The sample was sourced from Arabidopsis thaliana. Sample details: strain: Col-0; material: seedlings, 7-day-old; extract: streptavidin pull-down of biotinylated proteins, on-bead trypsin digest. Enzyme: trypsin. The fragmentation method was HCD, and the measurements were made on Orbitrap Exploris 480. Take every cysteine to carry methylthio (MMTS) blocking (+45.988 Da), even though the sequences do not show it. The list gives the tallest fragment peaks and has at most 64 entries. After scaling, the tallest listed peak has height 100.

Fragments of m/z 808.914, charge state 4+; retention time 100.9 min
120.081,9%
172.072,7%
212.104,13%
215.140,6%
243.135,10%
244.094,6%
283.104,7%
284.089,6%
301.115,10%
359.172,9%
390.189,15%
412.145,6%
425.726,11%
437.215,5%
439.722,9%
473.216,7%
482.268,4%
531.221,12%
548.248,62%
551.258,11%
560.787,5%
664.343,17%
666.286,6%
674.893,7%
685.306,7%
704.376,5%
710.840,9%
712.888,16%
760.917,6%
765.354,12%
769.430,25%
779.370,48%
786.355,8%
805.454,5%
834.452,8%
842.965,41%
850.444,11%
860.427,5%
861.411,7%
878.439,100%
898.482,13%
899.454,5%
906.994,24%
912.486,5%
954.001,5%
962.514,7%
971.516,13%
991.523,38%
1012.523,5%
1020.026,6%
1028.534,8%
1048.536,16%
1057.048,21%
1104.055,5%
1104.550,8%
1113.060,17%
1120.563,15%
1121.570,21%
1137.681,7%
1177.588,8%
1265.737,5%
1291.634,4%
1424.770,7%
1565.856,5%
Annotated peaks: no assignments
Leading candidate: none found
Precursor neutral mass: 3231.627 Da